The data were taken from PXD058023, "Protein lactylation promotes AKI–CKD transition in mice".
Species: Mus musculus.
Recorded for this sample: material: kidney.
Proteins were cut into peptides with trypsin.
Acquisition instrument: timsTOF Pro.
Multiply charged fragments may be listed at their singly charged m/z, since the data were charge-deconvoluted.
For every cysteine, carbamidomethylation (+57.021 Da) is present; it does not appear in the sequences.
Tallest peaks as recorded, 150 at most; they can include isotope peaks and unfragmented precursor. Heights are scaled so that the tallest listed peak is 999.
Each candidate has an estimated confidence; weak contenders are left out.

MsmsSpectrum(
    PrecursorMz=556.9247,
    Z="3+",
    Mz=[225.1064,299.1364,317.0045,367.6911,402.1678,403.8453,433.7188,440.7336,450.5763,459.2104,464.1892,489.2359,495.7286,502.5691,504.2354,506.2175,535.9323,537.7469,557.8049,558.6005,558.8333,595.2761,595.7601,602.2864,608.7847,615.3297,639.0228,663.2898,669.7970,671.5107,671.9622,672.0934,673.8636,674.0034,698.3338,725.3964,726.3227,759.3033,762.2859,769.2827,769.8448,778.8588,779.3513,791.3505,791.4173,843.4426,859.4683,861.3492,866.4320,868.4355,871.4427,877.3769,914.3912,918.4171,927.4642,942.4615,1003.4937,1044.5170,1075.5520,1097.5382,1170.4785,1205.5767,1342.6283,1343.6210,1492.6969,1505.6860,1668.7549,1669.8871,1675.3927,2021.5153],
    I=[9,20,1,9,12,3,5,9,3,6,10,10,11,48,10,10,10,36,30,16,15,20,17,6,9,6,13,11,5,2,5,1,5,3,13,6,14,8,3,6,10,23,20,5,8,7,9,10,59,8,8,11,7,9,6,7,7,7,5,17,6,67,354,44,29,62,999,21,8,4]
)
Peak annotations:
* 299.1364 = a2+
* 402.1678 = b6++
* 433.7188 = y7++
* 464.1892 = b3+
* 502.5691 = y12+++
* 537.7469 = b8++
* 595.2761 = y5+
* 866.4320 = y7+
* 1003.4937 = y8+
* 1205.5767 = y10+
* 1342.6283 = y11+
* 1343.6210 = y11+ M+1
* 1505.6860 = y12+
* 1668.7549 = precursor+
Possible sequences:
1. YYHMAHGK[hydroxyisobutyryl]DFASR: tentative, 40%